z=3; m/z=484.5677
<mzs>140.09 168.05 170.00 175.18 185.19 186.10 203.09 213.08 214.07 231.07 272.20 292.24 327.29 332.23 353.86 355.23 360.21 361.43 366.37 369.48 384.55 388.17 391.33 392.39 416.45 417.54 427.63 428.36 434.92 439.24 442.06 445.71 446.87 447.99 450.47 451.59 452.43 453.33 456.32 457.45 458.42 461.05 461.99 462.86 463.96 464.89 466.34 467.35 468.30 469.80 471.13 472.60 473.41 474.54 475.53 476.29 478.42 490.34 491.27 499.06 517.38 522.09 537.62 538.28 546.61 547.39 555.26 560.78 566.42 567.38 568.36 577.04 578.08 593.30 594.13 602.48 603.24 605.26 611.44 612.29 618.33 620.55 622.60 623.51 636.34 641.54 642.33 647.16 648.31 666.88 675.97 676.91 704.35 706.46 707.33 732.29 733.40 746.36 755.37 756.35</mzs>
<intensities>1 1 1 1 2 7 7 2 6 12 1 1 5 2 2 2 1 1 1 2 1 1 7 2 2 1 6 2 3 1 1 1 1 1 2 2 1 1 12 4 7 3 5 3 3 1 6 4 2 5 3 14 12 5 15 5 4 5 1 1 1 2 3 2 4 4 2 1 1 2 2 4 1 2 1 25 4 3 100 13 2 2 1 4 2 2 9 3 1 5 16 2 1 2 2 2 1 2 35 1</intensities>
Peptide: TEEEEKTDVPFK
Match probability: 99%
Alternative assignments: none close
PTMs: none
Formula: C63H98N14O25
Calculated mass: 1450.6828 Da
Precursor mass error: -1.0 ppm
Explained intensity: 38%
Neutral mass: 1450.681 Da
Order not shown by the fragments: P10-K12
Interpreted peaks: 203.09 a2; 231.07 b2; 353.86 y6^2; 391.33 y3; 392.39 y3 iso1; 490.34 y4; 491.27 y4 iso1; 602.48 y10-H2O^2; 605.26 y5; 611.44 y10^2; 618.33 b5; 675.97 y11^2; 706.46 y6

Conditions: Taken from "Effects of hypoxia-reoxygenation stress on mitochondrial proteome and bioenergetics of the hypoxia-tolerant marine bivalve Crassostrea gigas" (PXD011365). This one is from Magallana gigas. Sample details: material: gill mitochondria; extract: phosphoprotein-enriched mitochondrial proteins. Proteolysis: trypsin. Fragments were measured at unit resolution, so match them within 0.5 m/z.